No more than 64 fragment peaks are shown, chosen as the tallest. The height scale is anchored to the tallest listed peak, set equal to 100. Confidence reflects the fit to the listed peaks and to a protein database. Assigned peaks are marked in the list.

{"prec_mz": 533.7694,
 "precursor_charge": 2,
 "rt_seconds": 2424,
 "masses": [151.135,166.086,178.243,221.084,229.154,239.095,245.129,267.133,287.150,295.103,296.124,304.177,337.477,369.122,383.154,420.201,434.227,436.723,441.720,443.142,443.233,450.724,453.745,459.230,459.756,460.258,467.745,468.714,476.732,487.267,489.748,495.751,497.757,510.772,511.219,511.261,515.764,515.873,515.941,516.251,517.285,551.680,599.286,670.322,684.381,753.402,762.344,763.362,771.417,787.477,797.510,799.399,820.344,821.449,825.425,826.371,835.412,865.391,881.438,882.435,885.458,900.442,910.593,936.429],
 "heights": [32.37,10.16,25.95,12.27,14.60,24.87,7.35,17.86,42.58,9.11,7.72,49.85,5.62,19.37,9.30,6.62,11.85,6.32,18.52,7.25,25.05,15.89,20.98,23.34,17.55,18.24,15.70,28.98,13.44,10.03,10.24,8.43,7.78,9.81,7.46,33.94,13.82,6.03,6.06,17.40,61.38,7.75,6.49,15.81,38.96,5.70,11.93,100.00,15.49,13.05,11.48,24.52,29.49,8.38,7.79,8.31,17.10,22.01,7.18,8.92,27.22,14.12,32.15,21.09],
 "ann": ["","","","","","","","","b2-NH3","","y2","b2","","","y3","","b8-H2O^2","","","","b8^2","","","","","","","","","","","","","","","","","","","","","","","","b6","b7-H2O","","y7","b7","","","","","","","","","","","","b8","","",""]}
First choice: FRPPSVSNY
Est. probability: 99%
Also possible: none close
PTMs: none; Calculated mass: 1065.5243 Da; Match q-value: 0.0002; Taxon: Homo sapiens; Precursor neutral mass: 1065.524 Da

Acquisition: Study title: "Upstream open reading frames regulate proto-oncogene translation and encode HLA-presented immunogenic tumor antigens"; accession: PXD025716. Organism of origin: Homo sapiens. Recorded for this sample: material: CD34-enriched hematopoietic progenitor cells from mobilized blood; clinical group: benign (no hematological malignancy); extract: HLA class I peptides (W6/32 immunoaffinity); method: nano-LC-MS/MS, Orbitrap Fusion Lumos, CID, positive. Digestion protocol: none (no protease). The fragmentation method was CID.